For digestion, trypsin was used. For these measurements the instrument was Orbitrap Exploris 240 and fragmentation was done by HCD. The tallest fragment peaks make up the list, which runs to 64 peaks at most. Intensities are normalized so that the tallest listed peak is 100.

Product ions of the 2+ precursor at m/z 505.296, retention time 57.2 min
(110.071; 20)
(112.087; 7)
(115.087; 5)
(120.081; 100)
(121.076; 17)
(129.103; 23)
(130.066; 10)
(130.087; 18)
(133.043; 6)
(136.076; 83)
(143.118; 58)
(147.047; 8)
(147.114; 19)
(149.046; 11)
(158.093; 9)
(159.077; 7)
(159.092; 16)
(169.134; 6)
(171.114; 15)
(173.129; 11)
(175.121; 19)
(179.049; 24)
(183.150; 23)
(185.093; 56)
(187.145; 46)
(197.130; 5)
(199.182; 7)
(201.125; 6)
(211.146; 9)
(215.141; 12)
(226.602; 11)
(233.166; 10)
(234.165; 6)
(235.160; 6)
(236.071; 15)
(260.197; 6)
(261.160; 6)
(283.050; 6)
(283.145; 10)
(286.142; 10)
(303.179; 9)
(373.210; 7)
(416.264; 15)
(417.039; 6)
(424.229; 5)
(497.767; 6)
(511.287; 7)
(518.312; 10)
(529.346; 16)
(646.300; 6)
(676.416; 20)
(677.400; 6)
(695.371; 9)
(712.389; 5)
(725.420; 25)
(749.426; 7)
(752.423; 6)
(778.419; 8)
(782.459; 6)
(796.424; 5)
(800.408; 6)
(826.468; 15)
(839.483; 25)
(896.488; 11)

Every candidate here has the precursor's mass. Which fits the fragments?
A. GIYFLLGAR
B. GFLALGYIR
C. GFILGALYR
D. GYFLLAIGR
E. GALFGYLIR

The answer is GIYFLLGAR, option A. Matched b and y ions by option: 7 for A, 1 for B, 1 for C, 3 for D and 1 for E.

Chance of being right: 99%
What each peak is: 120.081 immonium F | 136.076 immonium Y | 143.118 a2 | 839.483 y7 | 676.416 y6 | 175.121 y1 | 529.346 y5 | 171.114 b2 | 416.264 y4 | 158.093 y1-NH3 | 303.179 y3 | 112.087 immonium R-NH3